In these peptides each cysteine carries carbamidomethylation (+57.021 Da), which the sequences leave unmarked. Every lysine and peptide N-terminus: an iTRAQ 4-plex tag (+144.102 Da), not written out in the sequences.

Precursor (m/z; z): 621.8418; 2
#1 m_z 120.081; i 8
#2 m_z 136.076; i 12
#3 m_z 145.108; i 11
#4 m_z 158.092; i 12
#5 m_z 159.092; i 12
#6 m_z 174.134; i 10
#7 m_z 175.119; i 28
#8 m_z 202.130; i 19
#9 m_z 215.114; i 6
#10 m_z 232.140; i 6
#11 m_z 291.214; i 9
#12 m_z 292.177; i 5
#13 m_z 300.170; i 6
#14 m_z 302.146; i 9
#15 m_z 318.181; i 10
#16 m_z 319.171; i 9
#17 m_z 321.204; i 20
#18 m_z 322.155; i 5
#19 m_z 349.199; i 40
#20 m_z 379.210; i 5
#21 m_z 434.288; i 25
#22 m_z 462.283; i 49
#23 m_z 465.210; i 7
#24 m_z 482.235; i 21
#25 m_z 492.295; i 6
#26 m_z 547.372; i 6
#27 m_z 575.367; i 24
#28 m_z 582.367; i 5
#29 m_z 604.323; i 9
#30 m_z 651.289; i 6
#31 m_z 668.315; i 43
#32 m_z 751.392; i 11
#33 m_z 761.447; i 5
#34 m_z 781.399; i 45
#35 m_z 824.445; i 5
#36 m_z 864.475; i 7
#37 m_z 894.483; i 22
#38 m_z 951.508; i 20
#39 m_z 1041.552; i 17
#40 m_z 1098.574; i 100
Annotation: {"y1": 175.119, "y2": 232.140, "y3": 319.171, "y4": 482.235, "y5": 668.315, "y6": 781.399, "y7": 894.483, "y8": 1041.552, "b1": 202.130, "b2": 349.199, "b3": 462.283, "b4": 575.367, "b5": 761.447, "y1-NH3": 158.092, "y2-NH3": 215.114, "y3-NH3": 302.146, "y4-NH3": 465.210, "y5-NH3": 651.289, "a1": 174.134, "a2": 321.204, "a3": 434.288, "a4": 547.372, "internal-LW": 300.170, "F immonium": 120.081, "Y immonium": 136.076, "W immonium": 159.092, "tag ion": 145.108}
Rank 1: GFLLWYSGR (confidence 0.99)
Molecular formula: C58[13C]3H87N14[15N]O13; Theoretical neutral mass: 1241.6679 Da; Precursor error: +0.9 ppm; Share of listed intensity explained: 71%; Backbone bonds with an ion: 8 of 8; Source protein: Procollagen C-endopeptidase enhancer 1 (Pcolce, Q61398); Taxon: Mus musculus; Precursor neutral mass: 1241.669 Da

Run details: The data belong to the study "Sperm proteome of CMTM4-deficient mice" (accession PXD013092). The material is from Mus musculus. The sample: material: sperm; itraq mix: Cmtm4 knockout and wild type. The digestion used trypsin. Spectra were acquired on Q Exactive.